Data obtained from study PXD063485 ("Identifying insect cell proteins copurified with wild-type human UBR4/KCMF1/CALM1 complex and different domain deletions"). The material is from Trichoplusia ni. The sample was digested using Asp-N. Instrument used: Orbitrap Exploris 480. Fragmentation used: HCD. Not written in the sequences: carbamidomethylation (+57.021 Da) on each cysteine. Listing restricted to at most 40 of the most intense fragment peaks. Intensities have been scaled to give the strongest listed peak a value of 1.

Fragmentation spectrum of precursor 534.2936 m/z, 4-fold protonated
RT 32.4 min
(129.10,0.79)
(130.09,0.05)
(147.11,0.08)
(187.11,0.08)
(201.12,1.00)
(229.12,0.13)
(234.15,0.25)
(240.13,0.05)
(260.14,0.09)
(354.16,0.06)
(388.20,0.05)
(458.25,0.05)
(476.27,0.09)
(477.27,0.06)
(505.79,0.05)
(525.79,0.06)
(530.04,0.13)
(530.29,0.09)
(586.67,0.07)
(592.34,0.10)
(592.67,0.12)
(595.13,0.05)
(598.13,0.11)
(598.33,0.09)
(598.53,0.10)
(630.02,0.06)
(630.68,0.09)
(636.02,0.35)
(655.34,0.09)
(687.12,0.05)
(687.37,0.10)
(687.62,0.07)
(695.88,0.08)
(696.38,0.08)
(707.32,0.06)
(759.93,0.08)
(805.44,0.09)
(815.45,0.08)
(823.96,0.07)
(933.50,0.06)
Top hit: DIMKQKSELKQSNKLESK
Confidence: high
Mods: none; Formula: C90H160N26O31S; Intensity explained: 77%; Bond coverage: 10 of 17; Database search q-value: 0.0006; Precursor neutral mass: 2133.145 Da; Termini: one end was not made by the enzyme
Identified fragments:
m/z 129.10: y1-H2O
m/z 130.09: y1-NH3
m/z 147.11: y1
m/z 201.12: a2
m/z 229.12: b2
m/z 234.15: y2
m/z 260.14: internal MK
m/z 388.20: internal MKQ
m/z 476.27: y4
m/z 477.27: y16^4+
m/z 530.04: p-NH3^4+
m/z 530.29: p-NH3^4+ iso1
m/z 592.34: y15^3+
m/z 592.67: y15^3+ iso1
m/z 636.02: y16^3+
m/z 687.37: y12-NH3^2+
m/z 695.88: y12^2+
m/z 696.38: y12^2+ iso1
m/z 759.93: y13^2+
m/z 805.44: y7
m/z 815.45: y14-NH3^2+
m/z 823.96: y14^2+
m/z 933.50: y8